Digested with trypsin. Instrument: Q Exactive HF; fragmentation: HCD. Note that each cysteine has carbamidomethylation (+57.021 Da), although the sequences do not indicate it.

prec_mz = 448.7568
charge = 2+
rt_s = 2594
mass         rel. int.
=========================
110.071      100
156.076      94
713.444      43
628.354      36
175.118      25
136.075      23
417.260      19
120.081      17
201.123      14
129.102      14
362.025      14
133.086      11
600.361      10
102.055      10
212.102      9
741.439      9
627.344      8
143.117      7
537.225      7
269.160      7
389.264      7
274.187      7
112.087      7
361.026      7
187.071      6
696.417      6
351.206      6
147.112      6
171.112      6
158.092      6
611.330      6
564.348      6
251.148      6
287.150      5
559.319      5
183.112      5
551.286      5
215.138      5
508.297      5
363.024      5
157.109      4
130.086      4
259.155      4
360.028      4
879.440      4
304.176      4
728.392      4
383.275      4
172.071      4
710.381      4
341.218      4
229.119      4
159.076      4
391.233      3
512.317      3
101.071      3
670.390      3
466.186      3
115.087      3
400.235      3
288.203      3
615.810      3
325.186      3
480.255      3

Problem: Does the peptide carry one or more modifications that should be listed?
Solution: Nope.

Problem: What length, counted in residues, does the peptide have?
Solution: Residue count: 7.

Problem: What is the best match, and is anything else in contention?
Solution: RFLPNLH (90%)

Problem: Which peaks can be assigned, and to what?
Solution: 110.071 is imm(H), 112.087 is imm(R-NH3), 120.081 is imm(F), 156.076 is y1, 212.102 is int(PN), 251.148 is y2-H2O, 269.160 is y2, 287.150 is b2-NH3, 304.176 is b2, 325.186 is int(LPN), 389.264 is a3, 400.235 is b3-NH3, 417.260 is b3, 480.255 is y4, 600.361 is a5, 611.330 is b5-NH3, 628.354 is b5, 713.444 is a6, 741.439 is b6

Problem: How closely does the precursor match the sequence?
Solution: The error is -4.2 ppm relative to the theoretical m/z of 448.7587.

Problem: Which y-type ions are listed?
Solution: y1, y2 and y4.